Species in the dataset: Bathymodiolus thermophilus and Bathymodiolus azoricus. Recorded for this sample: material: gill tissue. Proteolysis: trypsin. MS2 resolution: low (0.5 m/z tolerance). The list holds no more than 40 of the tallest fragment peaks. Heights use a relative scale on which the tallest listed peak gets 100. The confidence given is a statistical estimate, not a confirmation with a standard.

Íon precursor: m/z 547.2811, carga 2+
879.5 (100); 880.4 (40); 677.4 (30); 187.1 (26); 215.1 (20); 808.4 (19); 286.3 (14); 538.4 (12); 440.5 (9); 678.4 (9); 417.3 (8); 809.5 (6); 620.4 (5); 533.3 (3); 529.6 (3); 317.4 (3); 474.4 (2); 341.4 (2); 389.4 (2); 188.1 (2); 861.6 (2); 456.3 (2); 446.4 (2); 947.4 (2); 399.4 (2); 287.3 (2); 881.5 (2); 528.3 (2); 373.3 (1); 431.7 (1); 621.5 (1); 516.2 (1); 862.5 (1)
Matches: {"TIAMGSSEGLK": "99%"}
PTMs: none
Calculated monoisotopic mass: 1092.5485 Da
Neutral mass: 1092.548 Da
Order not shown by the fragments: T1-I2, S6-E8, G9-K11
What each peak is:
y3 317.4
y7 677.4
y8 808.4
y9 879.5
y9++ 440.5
b2 215.1
b3 286.3
b4 417.3
b5 474.4
a2 187.1
a4 389.4
p-H2O++ 538.4
y7 iso1 678.4
y8 iso1 809.5
y9 iso1 880.4